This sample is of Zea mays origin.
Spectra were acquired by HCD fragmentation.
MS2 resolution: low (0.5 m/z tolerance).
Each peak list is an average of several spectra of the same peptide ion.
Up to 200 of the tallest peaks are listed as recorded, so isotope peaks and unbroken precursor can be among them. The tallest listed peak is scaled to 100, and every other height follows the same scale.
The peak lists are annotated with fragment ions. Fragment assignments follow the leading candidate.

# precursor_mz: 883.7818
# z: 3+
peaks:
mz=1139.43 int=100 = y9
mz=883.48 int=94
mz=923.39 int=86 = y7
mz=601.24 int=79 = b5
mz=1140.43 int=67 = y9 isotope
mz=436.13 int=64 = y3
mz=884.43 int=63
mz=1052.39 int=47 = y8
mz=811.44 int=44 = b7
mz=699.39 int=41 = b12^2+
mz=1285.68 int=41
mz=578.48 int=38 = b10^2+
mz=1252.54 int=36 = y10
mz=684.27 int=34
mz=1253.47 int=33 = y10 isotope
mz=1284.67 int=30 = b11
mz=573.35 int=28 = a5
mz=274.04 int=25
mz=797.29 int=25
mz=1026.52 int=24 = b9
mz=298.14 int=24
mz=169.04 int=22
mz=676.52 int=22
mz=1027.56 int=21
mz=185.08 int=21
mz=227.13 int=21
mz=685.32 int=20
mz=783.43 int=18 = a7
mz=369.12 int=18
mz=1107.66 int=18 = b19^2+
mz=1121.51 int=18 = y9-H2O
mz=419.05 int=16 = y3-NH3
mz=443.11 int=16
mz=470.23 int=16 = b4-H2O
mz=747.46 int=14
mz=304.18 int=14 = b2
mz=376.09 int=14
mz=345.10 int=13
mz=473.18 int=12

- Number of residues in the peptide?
  The peptide has 22 residues.

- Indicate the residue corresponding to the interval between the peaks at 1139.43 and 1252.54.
  A residue mass of 113.08, that of leucine or isoleucine (L/I), matches the observed gap of 113.11.

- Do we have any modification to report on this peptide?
  Yes, the peptide is modified: oxidation on W18.

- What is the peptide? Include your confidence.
  FRPSIPLSQEELLSEGLW(+15.99)DFNR
Estimated confidence: 0.99

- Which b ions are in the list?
  b2, b5, b7, b9, b10, b11, b12 and b19.

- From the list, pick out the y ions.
  y3, y7, y8, y9 and y10.

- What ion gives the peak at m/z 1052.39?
  For m/z 1052.39, the assignment is y8: the last 8 residues (EGLWDFNR), charge 1+.